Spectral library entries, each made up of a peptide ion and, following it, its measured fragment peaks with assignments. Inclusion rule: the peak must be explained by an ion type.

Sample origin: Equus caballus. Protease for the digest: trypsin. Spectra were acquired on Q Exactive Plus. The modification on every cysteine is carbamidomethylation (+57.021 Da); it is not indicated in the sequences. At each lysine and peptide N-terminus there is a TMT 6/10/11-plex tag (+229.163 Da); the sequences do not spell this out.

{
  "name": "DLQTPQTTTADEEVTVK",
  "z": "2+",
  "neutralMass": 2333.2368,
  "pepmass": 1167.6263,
  "peakList": [[101.0712, 280, "imm Q"], [198.1247, 318, "internal PQ-CO"], [226.1184, 1209, "internal PQ"], [230.1700, 6088, "intact tag"], [242.1505, 218, "internal LQ"], [245.0756, 245, "internal DE"], [259.0919, 213, "internal EE"], [309.1557, 642, "internal QTP-H2O"], [327.1657, 906, "internal QTP"], [345.1966, 7652, "b1"], [376.2751, 7149, "y1"], [428.2146, 477, "internal TPQT"], [430.2858, 1912, "a2"], [458.2800, 4903, "b2"], [475.3492, 2870, "y2"], [558.3429, 2035, "a3"], [576.3912, 4373, "y3"], [586.3389, 10000, "b3"], [659.3923, 2925, "a4"], [669.3807, 1619, "b4-H2O"], [675.4578, 2037, "y4"], [687.3863, 9265, "b4"], [766.4189, 253, "b5-H2O"], [784.4393, 232, "b5"], [804.4977, 1325, "y5"], [824.4413, 265, "y13²⁺"], [884.5041, 517, "a6"], [912.4969, 1383, "b6"], [915.5341, 421, "y6-H2O"], [933.5438, 2809, "y6"], [985.5540, 252, "a7"], [995.5402, 262, "y16²⁺"], [1013.5496, 1064, "b7"], [1048.5654, 1370, "y7"], [1096.5826, 305, "b8-H2O"], [1114.5897, 637, "b8"], [1119.5972, 1022, "y8"], [1158.6191, 2162, "p-H2O²⁺"], [1215.6434, 474, "b9"], [1220.6587, 1190, "y9"], [1286.6829, 493, "b10"], [1321.7158, 1061, "y10"], [1401.7028, 1173, "b11"], [1422.7417, 1008, "y11"], [1530.7583, 523, "b12"], [1550.8138, 441, "y12"], [1629.8434, 459, "y13-H2O"], [1647.8640, 5003, "y13"], [1659.7886, 937, "b13"], [1748.9126, 949, "y14"], [1758.8541, 446, "b14"], [1859.9186, 269, "b15"]]
}
Conf.: 0.99

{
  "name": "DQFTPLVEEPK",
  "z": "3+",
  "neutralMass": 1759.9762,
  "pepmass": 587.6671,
  "peakList": [[101.0713, 280, "imm Q"], [102.0553, 1707, "imm E"], [120.0808, 3037, "imm F"], [230.1698, 7366, "intact tag"], [237.1673, 2118, "y2²⁺"], [310.2126, 502, "internal PLV"], [345.1964, 1087, "b1"], [376.2751, 4110, "y1"], [439.2548, 342, "internal PLVE"], [445.2578, 483, "a2"], [473.2572, 2639, "b2"], [473.3296, 10000, "y2"], [584.3600, 696, "y3-H2O"], [592.3287, 1201, "a3"], [602.3746, 767, "y3"], [620.3247, 2489, "b3"], [693.3745, 717, "a4"], [703.3602, 2396, "b4-H2O"], [713.3950, 572, "y4-H2O"], [721.3705, 4612, "b4"], [731.4100, 1754, "y4"], [830.4827, 705, "y5"], [903.5104, 920, "a6"], [931.5057, 2568, "b6"], [1030.5745, 425, "b7"]]
}
Conf.: 0.99